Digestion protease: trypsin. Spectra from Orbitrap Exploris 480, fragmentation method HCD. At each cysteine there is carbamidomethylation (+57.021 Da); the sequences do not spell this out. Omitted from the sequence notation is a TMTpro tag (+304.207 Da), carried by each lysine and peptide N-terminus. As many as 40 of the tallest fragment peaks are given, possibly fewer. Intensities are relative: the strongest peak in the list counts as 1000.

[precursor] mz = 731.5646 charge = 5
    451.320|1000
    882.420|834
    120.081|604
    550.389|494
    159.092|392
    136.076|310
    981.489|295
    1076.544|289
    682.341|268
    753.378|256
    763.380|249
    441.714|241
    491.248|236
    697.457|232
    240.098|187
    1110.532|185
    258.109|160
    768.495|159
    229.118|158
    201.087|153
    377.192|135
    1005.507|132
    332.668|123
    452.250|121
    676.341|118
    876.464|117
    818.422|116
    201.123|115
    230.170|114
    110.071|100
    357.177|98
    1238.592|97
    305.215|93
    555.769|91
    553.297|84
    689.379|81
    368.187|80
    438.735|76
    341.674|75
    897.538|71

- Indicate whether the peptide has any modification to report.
  Yes. To report: oxidation on M1.

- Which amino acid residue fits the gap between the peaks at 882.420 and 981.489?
  Subtraction gives 99.069, which matches the residue mass of valine (V) (99.068).

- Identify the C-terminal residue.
  K, lysine.

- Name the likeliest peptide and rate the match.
  M[+15.9949]TEAEVEQLLAGQEDANGCINYEAFVK
Match confidence: 99%
Competing matches: -

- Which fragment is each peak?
  451.320 = y1 | 882.420 = b5 | 120.081 = imm(F) | 550.389 = y2 | 136.076 = imm(Y) | 981.489 = b6 | 682.341 = b3 | 753.378 = b4 | 697.457 = y3 | 240.098 = internal EQ-H2O | 1110.532 = b7 | 258.109 = internal EQ | 768.495 = y4 | 229.118 = internal EV | 201.087 = internal EA | 452.250 = b1 | 818.422 = b5-CH4SO | 201.123 = internal EV-CO | 357.177 = internal VEQ | 1238.592 = b8 | 305.215 = whole tag | 553.297 = b2 | 689.379 = b4-CH4SO | 897.538 = y5

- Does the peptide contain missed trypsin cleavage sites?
  No.

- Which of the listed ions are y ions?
  y1, y2, y3, y4 and y5.

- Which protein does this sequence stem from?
  Myosin light chain 4 (MYL4, P12829), residues 166 to 192.

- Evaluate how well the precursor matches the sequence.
  Theory gives m/z 731.5650; the error is then -0.5 ppm.